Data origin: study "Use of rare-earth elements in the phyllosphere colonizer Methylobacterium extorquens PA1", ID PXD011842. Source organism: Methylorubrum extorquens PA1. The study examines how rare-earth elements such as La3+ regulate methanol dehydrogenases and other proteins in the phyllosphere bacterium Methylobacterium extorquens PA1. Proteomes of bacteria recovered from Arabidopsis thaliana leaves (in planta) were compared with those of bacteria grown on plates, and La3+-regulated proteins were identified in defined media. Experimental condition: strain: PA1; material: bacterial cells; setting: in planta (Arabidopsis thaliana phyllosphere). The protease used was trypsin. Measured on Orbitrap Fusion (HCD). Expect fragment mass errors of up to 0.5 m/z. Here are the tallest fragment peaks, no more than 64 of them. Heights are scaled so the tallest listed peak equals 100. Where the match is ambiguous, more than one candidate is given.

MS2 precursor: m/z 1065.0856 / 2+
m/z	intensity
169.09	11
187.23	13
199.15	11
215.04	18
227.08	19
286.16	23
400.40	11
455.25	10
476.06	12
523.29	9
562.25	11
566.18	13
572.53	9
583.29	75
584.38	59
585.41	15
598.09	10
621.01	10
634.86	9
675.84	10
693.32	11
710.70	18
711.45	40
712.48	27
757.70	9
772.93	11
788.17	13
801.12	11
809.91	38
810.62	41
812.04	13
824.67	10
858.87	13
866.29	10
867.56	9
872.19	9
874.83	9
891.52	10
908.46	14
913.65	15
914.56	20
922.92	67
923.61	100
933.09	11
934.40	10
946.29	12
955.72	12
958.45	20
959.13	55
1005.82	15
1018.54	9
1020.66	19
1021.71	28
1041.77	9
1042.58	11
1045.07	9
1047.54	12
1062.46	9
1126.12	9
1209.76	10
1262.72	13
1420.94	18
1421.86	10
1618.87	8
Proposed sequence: TIAPEPTPNSTPVIKPPGNAK
Chance of being right: 0.90
Elemental formula: C95H157N25O30
Theoretical neutral mass: 2128.1528 Da
Precursor error: +1.8 ppm
Neutral mass: 2128.157 Da
Assignments:
583.29: y6
711.45: y7
824.67: y8
923.61: y9
1020.66: y10
809.91: y16++
922.92: y18++
215.04: b2
286.16: b3
187.23: a2
693.32: y7-H2O or b7-NH3
710.70: y14++ or b7